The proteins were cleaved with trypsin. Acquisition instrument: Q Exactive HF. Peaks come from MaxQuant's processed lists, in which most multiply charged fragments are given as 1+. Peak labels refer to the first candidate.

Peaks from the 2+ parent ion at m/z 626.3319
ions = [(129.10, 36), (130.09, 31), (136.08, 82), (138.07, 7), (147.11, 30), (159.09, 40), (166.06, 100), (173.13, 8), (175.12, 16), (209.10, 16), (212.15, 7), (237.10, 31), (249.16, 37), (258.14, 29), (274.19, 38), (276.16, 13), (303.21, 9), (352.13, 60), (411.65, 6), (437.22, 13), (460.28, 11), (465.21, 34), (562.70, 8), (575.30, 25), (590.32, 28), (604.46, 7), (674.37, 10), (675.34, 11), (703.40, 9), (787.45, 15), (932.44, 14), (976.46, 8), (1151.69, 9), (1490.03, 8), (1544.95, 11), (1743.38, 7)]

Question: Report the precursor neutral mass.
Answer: With 1.00728 as the proton mass, (m/z − 1.00728) × 2 = 1250.649 Da.

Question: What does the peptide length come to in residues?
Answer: Residues: 11.

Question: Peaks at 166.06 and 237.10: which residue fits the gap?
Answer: Here the gap is 71.04, a match for alanine (A) with its residue mass of 71.04.

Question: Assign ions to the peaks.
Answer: y1 +K = 147.11, y2 +E = 276.16, y4 +AL = 460.28, y5 +D = 575.30, y6 +V = 674.37, y7 +L = 787.45, b1 +(fo)-H = 166.06, b2 +A = 237.10, b3 +D = 352.13, b4 +I = 465.21, y1-H2O = 129.10, y1-NH3 = 130.09, y2-H2O = 258.14, a1 = 138.07, a2 = 209.10, a4 = 437.22

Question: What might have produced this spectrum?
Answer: (fo)-HADILVDALEK - 0.90